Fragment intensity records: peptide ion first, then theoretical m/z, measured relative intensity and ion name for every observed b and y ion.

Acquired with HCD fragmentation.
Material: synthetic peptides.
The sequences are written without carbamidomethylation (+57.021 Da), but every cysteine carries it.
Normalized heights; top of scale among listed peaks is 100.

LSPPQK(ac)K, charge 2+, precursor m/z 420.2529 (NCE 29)
147.113 4 y1+
201.123 10 b2+
271.668 9 y4++
317.218 5 y2+
320.195 100 y5++
363.711 4 y6++
445.277 2 y3+
542.330 36 y4+
639.382 43 y5+
693.393 3 b6+
726.414 5 y6+

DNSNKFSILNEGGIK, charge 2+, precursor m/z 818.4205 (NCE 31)
147.113 31 y1+
230.077 47 b2+
260.197 11 y2+
317.109 18 b3+
317.218 13 y3+
374.240 52 y4+
431.152 13 b4+
503.282 23 y5+
559.247 8 b5+
567.283 4 b10++
603.348 13 y11++
617.325 48 y6+
631.804 2 b11++
660.370 8 y12++
703.886 14 y13++
706.315 33 b6+
730.409 57 y7+
760.907 29 y14++
793.348 11 b7+
843.493 28 y8+
906.432 9 b8+
930.525 100 y9+
1019.516 6 b9+
1077.594 94 y10+
1133.559 2 b10+
1205.689 18 y11+
1262.601 3 b11+
1319.732 6 y12+
1376.644 6 b13+
1406.764 3 y13+
1489.728 3 b14+

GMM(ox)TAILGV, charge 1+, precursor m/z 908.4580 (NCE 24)
288.192 2 y3+
336.105 5 b3+
401.276 3 y4+
437.152 4 b4+
472.313 2 y5+
508.189 48 b5+
573.361 2 y6+
621.273 100 b6+
720.396 2 y7+
734.358 94 b7+
791.379 26 b8+

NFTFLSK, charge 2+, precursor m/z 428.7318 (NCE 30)
147.113 28 y1+
234.145 84 y2+
262.119 15 b2+
298.176 3 y5++
347.229 49 y3+
363.166 3 b3+
371.710 2 y6++
494.297 66 y4+
595.345 100 y5+
742.413 21 y6+

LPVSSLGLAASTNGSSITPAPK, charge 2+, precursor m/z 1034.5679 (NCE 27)
147.113 3 y1+
211.144 21 b2+
244.166 50 y2+
310.213 17 b3+
315.203 4 y3+
397.245 17 b4+
412.255 86 y4+
484.277 24 b5+
513.303 59 y5+
597.361 29 b6+
626.387 16 y6+
654.382 38 b7+
713.419 12 y7+
767.466 39 b8+
800.451 7 y8+
836.449 3 y18++
838.503 35 b9+
857.473 21 y9+
879.965 3 y19++
909.540 29 b10+
971.516 20 y10+
978.026 15 y21++
996.572 6 b11+
1072.563 32 y11+
1097.620 4 b12+
1159.595 82 y12+
1211.663 5 b13+
1230.632 95 y13+
1268.684 3 b14+
1301.670 100 y14+
1355.717 4 b15+
1414.754 22 y15+
1442.749 3 b16+
1471.775 83 y16+
1555.833 9 b17+
1584.859 16 y17+
1656.880 12 b18+
1671.891 11 y18+
1824.970 5 b20+
1857.992 5 y20+

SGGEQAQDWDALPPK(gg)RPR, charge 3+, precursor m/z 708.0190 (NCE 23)
145.061 5 b2+
202.082 8 b3+
331.125 26 b4+
432.762 36 y6++
459.183 18 b5+
524.822 9 y8++
530.221 11 b6+
582.336 8 y9++
658.279 5 b7+
675.375 21 y10++
732.889 27 y11++
796.918 54 y12++
832.437 100 y13++
896.466 57 y14++
960.987 5 y15++
989.498 8 y16++
1258.533 3 b12+

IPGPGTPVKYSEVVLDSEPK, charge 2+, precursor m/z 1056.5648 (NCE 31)
147.113 9 y1+
211.144 9 b2+
244.166 100 y2+
268.166 2 b3+
460.240 29 y4+
523.287 10 b6+
575.267 9 y5+
663.359 5 b13++
688.351 12 y6+
697.364 10 y12++
712.893 6 b14++
719.409 8 b8+
769.435 3 b15++
787.420 7 y7+
795.425 8 y14++
826.948 2 b16++
870.464 2 b17++
886.488 5 y8+
922.986 21 y17++
934.986 3 b18++
951.496 32 y18++
1000.023 66 y19++
1010.567 4 b10+
1097.599 3 b11+
1102.563 6 y10+
1226.642 5 b12+
1265.626 12 y11+
1325.710 3 b13+
1393.721 7 y12+
1424.778 9 b14+
1492.789 2 y13+
1537.862 3 b15+
1589.842 26 y14+
1652.889 6 b16+
1868.964 12 b18+
1901.985 6 y18+

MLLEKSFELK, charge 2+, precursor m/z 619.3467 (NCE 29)
147.113 28 y1+
245.132 80 b2+
260.197 45 y2+
358.216 17 b3+
376.221 3 y6++
389.239 4 y3+
440.742 3 y7++
487.258 9 b4+
497.284 68 y8++
536.308 9 y4+
553.826 43 y9++
615.353 3 b5+
623.340 32 y5+
702.385 4 b6+
751.435 41 y6+
849.454 3 b7+
880.477 60 y7+
978.496 25 b8+
993.562 100 y8+
1091.581 9 b9+
1106.646 17 y9+

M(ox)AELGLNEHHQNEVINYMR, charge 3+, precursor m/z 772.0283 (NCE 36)
175.119 34 y1+
219.080 100 b2+
306.159 8 y2+
348.122 69 b3+
469.223 14 y3+
583.266 26 y4+
652.314 31 y10++
696.350 29 y5+
720.844 28 y11++
795.418 24 y6+
842.386 14 y13++
898.928 10 y14++
924.461 19 y7+
927.439 41 y15++
983.981 18 y16++
1038.504 53 y8+
1048.503 16 y17++
1084.021 9 y18++
1166.562 73 y9+
1303.621 72 y10+
1440.680 14 y11+

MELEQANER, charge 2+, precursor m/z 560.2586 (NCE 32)
175.119 11 y1+
261.090 100 b2+
304.162 4 y2+
309.154 2 y5++
374.174 16 b3+
418.204 14 y3+
430.217 4 y7++
489.242 36 y4+
503.217 4 b4+
617.300 63 y5+
746.343 71 y6+
859.427 100 y7+
988.469 25 y8+

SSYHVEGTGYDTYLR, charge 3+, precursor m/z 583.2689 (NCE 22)
175.071 4 b2+
175.119 7 y1+
276.661 7 y4++
288.203 12 y2+
334.174 10 y5++
352.156 3 b6++
380.667 1 b7++
415.706 17 y6++
431.190 8 b8++
444.217 7 y7++
451.266 30 y3+
459.701 12 b9++
475.194 3 b4+
494.740 5 y8++
541.233 12 b10++
552.314 54 y4+
574.262 8 b5+
587.772 1 y10++
598.746 23 b11++
649.270 7 b12++
667.341 100 y5+
703.305 12 b6+
730.802 1 b13++
760.326 9 b7+
787.368 8 y13++
830.404 15 y6+
830.884 2 y14++
861.374 15 b8+
887.426 17 y7+
918.395 33 b9+
1081.458 6 b10+
1196.485 3 b11+